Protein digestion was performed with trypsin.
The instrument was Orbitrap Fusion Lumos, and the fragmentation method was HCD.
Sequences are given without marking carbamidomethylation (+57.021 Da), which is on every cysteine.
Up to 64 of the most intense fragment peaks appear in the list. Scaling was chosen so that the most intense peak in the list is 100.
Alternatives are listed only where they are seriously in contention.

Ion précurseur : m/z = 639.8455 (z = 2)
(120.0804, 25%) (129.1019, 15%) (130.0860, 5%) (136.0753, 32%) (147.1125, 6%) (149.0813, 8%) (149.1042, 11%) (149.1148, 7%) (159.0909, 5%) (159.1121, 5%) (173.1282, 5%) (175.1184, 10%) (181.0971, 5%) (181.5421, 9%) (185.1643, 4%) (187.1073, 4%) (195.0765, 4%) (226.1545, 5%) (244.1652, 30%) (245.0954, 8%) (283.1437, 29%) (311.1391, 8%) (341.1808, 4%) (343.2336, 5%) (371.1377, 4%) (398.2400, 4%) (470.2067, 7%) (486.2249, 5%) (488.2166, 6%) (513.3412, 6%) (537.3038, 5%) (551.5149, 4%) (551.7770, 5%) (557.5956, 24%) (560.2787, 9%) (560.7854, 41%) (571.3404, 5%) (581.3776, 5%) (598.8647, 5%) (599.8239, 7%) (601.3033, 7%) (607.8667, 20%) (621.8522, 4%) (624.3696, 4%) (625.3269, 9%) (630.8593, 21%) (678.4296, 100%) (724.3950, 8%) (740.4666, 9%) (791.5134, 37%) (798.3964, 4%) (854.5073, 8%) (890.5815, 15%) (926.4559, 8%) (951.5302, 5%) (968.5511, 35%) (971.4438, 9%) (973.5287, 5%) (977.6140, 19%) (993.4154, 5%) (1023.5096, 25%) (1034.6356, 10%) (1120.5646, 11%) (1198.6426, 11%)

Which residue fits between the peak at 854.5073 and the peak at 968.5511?
Delta = 114.0438; match: asparagine (N) (residue mass 114.0429).

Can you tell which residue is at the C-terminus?
Residue: lysine (K).

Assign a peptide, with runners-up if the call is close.
FYNNVQGLVPK, probability 99%

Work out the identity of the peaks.
968.5511 y9
136.0753 imm. Y
244.1652 y2
283.1437 a2
120.0804 imm. F
129.1019 y1-H2O
740.4666 y7
854.5073 y8
311.1391 b2
147.1125 y1
513.3412 y5
951.5302 y9-NH3
226.1545 y2-H2O
343.2336 y3
130.0860 y1-NH3
624.3696 y6-NH3
398.2400 internal VQGL
Probably co-isolated: M(+15.99)PGSVIPPPLVR (2+, m/z 639.87): y1 175.1184, b2 245.0954, b5 488.2166, y5 581.3776, b6 601.3033, y6 678.4296, y7 791.5134, y8 890.5815, y9 977.6140, y10 1034.6356